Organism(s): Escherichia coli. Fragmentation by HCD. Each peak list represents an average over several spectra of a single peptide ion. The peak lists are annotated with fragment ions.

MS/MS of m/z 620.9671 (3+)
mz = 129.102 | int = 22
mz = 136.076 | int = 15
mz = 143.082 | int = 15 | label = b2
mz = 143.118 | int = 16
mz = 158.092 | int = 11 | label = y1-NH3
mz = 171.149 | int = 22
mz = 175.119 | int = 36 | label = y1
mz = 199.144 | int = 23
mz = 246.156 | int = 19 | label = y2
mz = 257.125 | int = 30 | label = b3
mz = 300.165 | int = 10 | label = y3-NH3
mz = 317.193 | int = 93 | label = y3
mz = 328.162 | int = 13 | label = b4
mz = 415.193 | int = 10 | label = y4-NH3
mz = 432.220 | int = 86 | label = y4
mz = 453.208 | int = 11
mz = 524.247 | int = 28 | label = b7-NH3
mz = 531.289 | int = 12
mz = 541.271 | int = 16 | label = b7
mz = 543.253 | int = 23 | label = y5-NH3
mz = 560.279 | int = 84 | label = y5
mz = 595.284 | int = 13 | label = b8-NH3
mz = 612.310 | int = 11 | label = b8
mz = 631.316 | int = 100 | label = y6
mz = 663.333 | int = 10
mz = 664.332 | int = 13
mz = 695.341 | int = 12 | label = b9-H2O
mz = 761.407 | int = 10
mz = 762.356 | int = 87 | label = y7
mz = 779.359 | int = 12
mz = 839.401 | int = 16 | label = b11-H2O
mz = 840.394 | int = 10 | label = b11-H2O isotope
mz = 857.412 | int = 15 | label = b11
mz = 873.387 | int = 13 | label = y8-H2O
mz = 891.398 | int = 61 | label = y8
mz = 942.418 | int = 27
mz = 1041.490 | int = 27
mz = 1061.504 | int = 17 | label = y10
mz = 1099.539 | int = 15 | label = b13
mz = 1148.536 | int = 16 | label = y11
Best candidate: AANAGGVATSGLEMAQN(+0.98)AAR - 99%
PTMs: deamidation on N17
Calculated mass: 1859.8796 Da
Intensity explained: 80%
Backbone bonds with an ion: 16 of 19
Protein match: NADP-specific glutamate dehydrogenase (gdhA, P00370)
Species: Escherichia coli